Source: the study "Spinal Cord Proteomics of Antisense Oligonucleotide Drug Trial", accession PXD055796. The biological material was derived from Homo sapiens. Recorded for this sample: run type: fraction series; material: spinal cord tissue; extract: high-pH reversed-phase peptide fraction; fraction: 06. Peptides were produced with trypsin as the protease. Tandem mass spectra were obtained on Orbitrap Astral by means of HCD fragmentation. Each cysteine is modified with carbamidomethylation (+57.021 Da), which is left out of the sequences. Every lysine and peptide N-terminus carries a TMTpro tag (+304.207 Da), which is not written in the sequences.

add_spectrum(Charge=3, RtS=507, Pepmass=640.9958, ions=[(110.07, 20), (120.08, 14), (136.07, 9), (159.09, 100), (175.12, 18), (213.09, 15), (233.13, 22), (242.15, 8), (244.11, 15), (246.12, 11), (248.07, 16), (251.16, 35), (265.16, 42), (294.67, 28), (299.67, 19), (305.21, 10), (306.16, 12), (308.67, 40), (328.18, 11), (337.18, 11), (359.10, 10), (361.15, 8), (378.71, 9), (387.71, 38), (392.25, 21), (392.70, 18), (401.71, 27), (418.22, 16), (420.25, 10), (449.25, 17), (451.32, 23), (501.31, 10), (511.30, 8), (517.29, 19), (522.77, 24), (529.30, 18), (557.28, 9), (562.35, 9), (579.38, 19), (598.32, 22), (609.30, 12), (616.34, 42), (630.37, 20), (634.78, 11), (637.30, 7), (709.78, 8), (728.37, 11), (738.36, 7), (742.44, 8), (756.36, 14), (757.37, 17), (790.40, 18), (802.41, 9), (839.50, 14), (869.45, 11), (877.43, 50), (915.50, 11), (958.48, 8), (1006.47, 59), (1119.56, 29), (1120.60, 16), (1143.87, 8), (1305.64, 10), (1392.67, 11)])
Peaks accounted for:
m/z 175.12: y1 +R
m/z 418.22: y3 +GW
m/z 517.29: y4 +V
m/z 630.37: y5 +I
m/z 790.40: y6 +C
m/z 877.43: y7 +S
m/z 1006.47: y8 +E
m/z 1119.56: y9 +L
m/z 1305.64: y10 +W
m/z 1392.67: y11 +S
m/z 392.25: b1 +S
m/z 529.30: b2 +H
m/z 265.16: b2++
m/z 616.34: b3 +S
m/z 308.67: b3++
m/z 802.41: b4 +W
m/z 401.71: b4++
m/z 915.50: b5 +L
m/z 522.77: b6++ +E
m/z 756.36: y12-H2O++
m/z 511.30: b2-H2O
m/z 598.32: b3-H2O
m/z 299.67: b3-H2O++
m/z 392.70: b4-H2O++
m/z 449.25: b5-H2O++
m/z 557.28: b7-H2O++
m/z 637.30: b8-H2O++
m/z 501.31: a2
m/z 244.11: internal GW
m/z 248.07: internal SC
m/z 361.15: internal SCI
m/z 110.07: imm(H)
m/z 159.09: imm(W)
m/z 305.21: intact tag
Best hit: SHSWLESCIVGWR (confidence 0.99)
Chemical formula: C80[13C]7H130N22[15N]2O23S
Precursor mass error: +1.0 ppm
Matched intensity: 65%
Backbone bonds with an ion: 11 of 12
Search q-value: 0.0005
Protein: Mannose-1-phosphate guanylyltransferase catalytic subunit beta (GMPPB, Q9Y5P6)
Protein's organism: Homo sapiens
Measured neutral mass: 1919.966 Da
Order not shown by the fragments: G11-W12